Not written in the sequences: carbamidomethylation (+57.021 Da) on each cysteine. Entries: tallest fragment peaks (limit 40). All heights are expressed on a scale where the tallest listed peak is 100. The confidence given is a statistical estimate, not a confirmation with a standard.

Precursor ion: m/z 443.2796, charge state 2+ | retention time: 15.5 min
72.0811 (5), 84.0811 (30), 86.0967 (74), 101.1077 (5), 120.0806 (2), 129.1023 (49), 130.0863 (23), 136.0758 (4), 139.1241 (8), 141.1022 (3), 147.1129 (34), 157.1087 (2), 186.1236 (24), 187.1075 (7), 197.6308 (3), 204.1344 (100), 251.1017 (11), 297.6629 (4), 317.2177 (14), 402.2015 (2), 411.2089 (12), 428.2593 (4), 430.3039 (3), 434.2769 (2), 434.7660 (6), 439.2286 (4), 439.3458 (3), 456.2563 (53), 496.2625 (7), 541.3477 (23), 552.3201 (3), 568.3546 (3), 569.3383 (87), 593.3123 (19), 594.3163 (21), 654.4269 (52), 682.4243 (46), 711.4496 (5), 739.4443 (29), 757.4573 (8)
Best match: RLGEIIGK (very strong)
Chemical formula: C39H72N12O11
Theoretical neutral mass: 884.5444 Da
Precursor error: +0.3 ppm
Explained intensity: 85%
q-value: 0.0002
Protein match: argininosuccinate lyase (SMACR_03590, A0A8S9A7M6)
Location: 100-107
Organism: Sordaria macrospora
Neutral mass: 884.545 Da
Residues whose order the peaks leave open: R1-E4
Fragment matches:
m/z 84.0811: immonium K-NH3
m/z 86.0967: immonium L/I
m/z 101.1077: immonium K
m/z 129.1023: y1-H2O
m/z 130.0863: y1-NH3
m/z 147.1129: y1
m/z 186.1236: y2-H2O
m/z 187.1075: y2-NH3
m/z 204.1344: y2
m/z 317.2177: y3
m/z 428.2593: a4
m/z 430.3039: y4
m/z 434.2769: prec-H2O^2
m/z 434.7660: prec-NH3^2
m/z 439.2286: b4-NH3
m/z 456.2563: b4
m/z 541.3477: a5
m/z 569.3383: b5
m/z 654.4269: a6
m/z 682.4243: b6
m/z 711.4496: a7
m/z 739.4443: b7

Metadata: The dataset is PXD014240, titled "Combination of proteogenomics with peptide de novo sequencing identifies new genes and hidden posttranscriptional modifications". The sample comes from Sordaria macrospora. Recorded for this sample: strain: R19027 (wild type); genotype: wild type; genome: PRJNA391581; material: mycelium; time: 7 days; medium: BMM liquid medium; method: trypsin digestion, pH 8. enzyme=trypsin.